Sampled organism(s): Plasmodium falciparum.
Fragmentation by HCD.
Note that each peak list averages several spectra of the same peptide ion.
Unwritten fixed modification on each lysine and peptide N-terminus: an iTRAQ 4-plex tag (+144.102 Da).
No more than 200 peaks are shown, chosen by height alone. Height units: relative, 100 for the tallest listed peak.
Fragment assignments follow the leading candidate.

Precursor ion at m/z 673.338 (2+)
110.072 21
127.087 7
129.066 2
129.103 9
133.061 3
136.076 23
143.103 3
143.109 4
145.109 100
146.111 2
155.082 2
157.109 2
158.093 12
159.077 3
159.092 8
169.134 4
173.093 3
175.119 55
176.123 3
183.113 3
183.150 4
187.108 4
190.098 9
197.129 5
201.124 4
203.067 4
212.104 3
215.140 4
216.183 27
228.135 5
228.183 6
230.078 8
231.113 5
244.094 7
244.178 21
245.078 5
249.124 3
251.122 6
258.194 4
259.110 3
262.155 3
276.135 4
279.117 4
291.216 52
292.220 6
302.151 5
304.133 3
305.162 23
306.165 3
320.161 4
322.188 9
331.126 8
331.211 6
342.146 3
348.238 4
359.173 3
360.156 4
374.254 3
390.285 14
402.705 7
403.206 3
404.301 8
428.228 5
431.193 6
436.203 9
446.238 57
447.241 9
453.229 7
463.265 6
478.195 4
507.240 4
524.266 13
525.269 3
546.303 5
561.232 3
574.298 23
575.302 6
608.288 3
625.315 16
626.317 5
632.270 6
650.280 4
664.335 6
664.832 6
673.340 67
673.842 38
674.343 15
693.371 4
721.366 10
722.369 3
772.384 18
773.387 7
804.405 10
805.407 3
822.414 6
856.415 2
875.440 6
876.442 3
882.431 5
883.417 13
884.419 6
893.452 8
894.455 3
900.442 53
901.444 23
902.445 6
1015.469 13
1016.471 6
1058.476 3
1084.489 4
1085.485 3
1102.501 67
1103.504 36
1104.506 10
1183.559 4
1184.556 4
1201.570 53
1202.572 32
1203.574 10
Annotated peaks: 145.109 is whole tag | 673.340 is precursor++ | 1102.501 is y9+ | 446.238 is b3+ | 175.119 is y1+ | 900.442 is y7+ | 673.842 is precursor++ M+1 | 1103.504 is y9+ M+1 | 216.183 is a1+ | 901.444 is y7+ M+1 | 574.298 is b4+ | 305.162 is y2-NH3+ | 244.178 is b1+ | 772.384 is y6+ | 625.315 is y5+ | 674.343 is precursor++ M+2 | 883.417 is y7-NH3+ | 524.266 is y4+ | 1015.469 is y8+ | 158.093 is y1-NH3+ | 721.366 is b5+ | 804.405 is b6-H2O+ | 1104.506 is y9+ M+2 | 322.188 is y2+ | 436.203 is y3-NH3+ | 447.241 is b3+ M+1 | 893.452 is b7+ | 331.126 is internal SDQ | 453.229 is y3+ | 244.094 is internal DQ | 773.387 is y6+ M+1 | 875.440 is b7-H2O+ | 664.335 is precursor-H2O++ | 251.122 is internal MF-CO | 1016.471 is y8+ M+1 | 902.445 is y7+ M+2 | 884.419 is y7-NH3+ M+1 | 331.211 is b2+ | 822.414 is b6+ | 575.302 is b4+ M+1 | 664.832 is precursor-H2O++ M+1 | 231.113 is internal FT-H2O | 302.151 is internal FTA-H2O | 546.303 is a4+ | 626.317 is y5+ M+1 | 882.431 is y7-H2O+ | 428.228 is b3-H2O+ | 693.371 is a5+ | 279.117 is internal MF | 203.067 is internal SD | 320.161 is internal FTA | 276.135 is internal QF | 1084.489 is y9-H2O+ | 478.195 is internal SDQF | 507.240 is y4-NH3+ | 304.133 is internal TAM | 306.165 is y2-NH3+ M+1 | 1085.485 is y9-H2O+ M+1 | 805.407 is b6-H2O+ M+1 | 608.288 is y5-NH3+ | 894.455 is b7+ M+1 | 722.369 is b5+ M+1 | 173.093 is internal TA | 876.442 is b7-H2O+ M+1 | 176.123 is y1+ M+1 | 249.124 is internal FT | 525.269 is y4+ M+1 | 157.109 is y1-H2O+ | 146.111 is whole tag M+1 | 155.082 is internal TA-H2O
Peptide matches:
  VSDQFTAMFR [almost certain, 99%]
Mods: only the fixed ones
Theoretical neutral mass: 1344.6618 Da
Explained intensity: 71%
Backbone bonds with an ion: 9 of 9
Protein: Tubulin beta chain (PF10_0084, Q7KQL5)